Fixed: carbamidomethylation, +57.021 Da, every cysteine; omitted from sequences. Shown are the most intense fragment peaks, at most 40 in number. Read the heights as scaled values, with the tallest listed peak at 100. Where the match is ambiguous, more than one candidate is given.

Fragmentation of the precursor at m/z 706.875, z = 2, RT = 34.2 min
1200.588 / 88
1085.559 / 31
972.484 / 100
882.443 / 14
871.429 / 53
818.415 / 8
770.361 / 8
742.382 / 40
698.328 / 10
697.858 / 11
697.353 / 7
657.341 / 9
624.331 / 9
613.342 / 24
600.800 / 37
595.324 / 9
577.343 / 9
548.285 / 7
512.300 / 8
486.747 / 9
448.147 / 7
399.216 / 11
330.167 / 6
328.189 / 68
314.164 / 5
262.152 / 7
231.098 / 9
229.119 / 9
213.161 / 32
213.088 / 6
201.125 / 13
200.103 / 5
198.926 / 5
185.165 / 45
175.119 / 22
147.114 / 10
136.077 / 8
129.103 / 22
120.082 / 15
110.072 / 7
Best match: VLDITEETLHSR, 0.99
PTMs: none; Chemical formula: C60H101N17O22; Protein's organism: Homo sapiens; Order not shown by the fragments: none
Assigned peaks: 110.07 Imm-H | 175.12 y1 | 185.17 a2 | 201.13 int(LD-CO) | 213.09 int(TE-H2O) | 213.16 b2 | 229.12 int(LD) | 231.10 int(TE) | 262.15 y2 | 328.19 b3 | 330.17 int(DIT) | 399.22 y3 | 486.75 y8 2+ | 512.30 y4 | 595.32 y5-H2O | 600.80 y10 2+ | 613.34 y5 | 657.34 y11 2+ | 697.86 p-H2O 2+ | 742.38 y6 | 871.43 y7 | 972.48 y8 | 1085.56 y9 | 1200.59 y10

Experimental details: The sample was taken from Homo sapiens. Ions fragmented via HCD.